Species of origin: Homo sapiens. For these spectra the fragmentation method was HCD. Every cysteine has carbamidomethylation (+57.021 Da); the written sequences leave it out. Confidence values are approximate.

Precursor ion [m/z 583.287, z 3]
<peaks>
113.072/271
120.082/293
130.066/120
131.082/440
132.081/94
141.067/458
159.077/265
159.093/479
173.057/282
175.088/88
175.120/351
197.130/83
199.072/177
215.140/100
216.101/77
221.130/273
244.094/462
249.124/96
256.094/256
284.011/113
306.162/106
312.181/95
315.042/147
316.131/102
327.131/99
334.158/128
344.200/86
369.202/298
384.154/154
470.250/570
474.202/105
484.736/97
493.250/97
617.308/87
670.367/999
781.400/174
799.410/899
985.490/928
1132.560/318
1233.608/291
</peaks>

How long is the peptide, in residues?
The peptide is 16 residues long.

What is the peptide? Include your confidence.
GTDGAITFWESLTGHR, 99%

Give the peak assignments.
670.367 y6 | 985.490 y8 | 799.410 y7 | 470.250 y4 | 159.093 Imm-W | 244.094 internal DGA | 141.067 b2-H2O | 131.082 a2 | 175.120 y1 | 1132.560 y9 | 369.202 y3 | 120.082 Imm-F | 1233.608 y10 | 173.057 internal DG | 221.130 internal TF-CO | 159.077 b2 | 256.094 b3-H2O | 781.400 y7-H2O | 384.154 b5-H2O | 334.158 internal FW | 306.162 internal FW-CO | 316.131 internal WE | 215.140 internal IT | 484.736 y8-NH3 2+ | 493.250 y8 2+ | 249.124 internal TF | 312.181 y2 | 617.308 y10 2+ | 197.130 internal IT-H2O

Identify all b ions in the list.
b2.

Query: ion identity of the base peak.
You are looking at y6 at m/z 670.367, which corresponds to the last 6 residues (SLTGHR), charge 1+.

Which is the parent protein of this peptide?
Centrosomal protein of 76 kDa (CEP76, Q8TAP6), residues 415 to 430.